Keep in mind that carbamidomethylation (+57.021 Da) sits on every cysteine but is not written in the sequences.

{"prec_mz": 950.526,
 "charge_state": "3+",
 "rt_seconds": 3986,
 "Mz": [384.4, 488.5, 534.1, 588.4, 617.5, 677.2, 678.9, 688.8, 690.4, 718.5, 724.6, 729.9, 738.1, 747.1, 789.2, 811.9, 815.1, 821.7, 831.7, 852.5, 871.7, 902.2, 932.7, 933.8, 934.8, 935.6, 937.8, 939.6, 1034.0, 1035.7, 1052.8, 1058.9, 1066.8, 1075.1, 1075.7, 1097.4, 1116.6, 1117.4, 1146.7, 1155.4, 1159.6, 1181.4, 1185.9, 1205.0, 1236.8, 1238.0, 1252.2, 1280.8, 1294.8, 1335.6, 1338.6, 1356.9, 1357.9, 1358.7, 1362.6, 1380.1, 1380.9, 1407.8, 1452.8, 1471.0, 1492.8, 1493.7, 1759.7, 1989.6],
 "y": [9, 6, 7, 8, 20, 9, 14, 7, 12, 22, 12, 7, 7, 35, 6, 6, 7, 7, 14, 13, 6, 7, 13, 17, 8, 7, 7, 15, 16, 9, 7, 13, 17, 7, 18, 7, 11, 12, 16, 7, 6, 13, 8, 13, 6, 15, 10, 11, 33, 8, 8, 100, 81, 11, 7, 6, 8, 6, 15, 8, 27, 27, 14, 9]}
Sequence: LAQKVPTANLEDVLPLAEDLTEILSR picked at isotope +1
Probability correct: 60%
Competing matches: LAQKVPTAN(+0.98)LEDVLPLAEDLTEILSR (10%)
Fragment ions for the first candidate: y4+ 488.5; y5+ 617.5; y6+ 718.5; y7+ 831.7; y9+ 1075.7; y10+ 1146.7; y12+ 1356.9; y12++ 678.9; y21++ 1155.4; y22++ 1205.0; b12+ 1280.8; b13+ 1380.1; b13++ 690.4; b14+ 1492.8; b14++ 747.1; b21++ 1116.6; b22++ 1181.4; b23++ 1238.0; b14-H2O++ 738.1; y12+ 13C 1357.9; b14+ 13C 1493.7

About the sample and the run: The origin of the sample is Rattus norvegicus. Sample conditions: strain: Brown Norway; material: retina. Digestion of the proteins employed trypsin. Recorded on LTQ Orbitrap Velos. MS2 resolution: low (0.5 m/z tolerance).